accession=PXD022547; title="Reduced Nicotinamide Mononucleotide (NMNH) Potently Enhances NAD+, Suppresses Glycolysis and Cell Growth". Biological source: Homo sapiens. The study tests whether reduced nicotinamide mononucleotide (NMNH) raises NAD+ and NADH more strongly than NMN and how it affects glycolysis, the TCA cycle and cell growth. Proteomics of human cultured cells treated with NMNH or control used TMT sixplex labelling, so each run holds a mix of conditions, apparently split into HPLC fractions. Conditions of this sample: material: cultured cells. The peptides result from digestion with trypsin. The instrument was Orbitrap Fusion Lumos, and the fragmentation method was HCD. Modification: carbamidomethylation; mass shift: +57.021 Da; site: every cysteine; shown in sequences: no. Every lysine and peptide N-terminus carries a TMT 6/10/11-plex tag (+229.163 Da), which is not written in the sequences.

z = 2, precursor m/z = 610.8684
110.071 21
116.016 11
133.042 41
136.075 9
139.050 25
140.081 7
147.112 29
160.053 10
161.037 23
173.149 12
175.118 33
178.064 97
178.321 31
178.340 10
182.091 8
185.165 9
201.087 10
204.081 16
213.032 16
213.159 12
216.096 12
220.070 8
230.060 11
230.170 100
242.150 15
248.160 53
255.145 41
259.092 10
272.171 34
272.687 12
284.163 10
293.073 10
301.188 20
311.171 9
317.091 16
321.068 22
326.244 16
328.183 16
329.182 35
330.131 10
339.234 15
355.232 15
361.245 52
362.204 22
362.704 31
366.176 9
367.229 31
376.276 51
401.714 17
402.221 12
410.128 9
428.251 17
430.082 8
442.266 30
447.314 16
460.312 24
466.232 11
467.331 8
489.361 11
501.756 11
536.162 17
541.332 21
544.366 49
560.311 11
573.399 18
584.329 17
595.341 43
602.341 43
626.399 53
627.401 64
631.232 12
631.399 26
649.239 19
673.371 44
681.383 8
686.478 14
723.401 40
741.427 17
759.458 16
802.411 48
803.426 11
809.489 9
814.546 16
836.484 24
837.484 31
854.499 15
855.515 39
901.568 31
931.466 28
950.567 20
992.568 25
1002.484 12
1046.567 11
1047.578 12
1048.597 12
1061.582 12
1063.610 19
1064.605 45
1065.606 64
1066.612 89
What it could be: {"HLDQIIPR": "99%"}
Formula: C52[13C]4H94N15[15N]O14
Monoisotopic mass: 1219.7240 Da
Precursor error: -1.4 ppm
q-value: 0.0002
Protein: Stalled ribosome sensor GCN1 (GCN1, Q92616)
Organism: Homo sapiens
Observed mass: 1219.722 Da
Residues the ladder does not order: none
Peak labels: 175.118 is y1, 272.171 is y2, 626.399 is y5, 741.427 is y6, 367.229 is b1, 595.341 is b3, 723.401 is b4, 362.204 is b4++, 836.484 is b5, 255.145 is y2-NH3, 362.704 is y6-NH3++, 837.484 is y7-NH3, 339.234 is a1, 110.071 is imm H, 230.170 is tag ion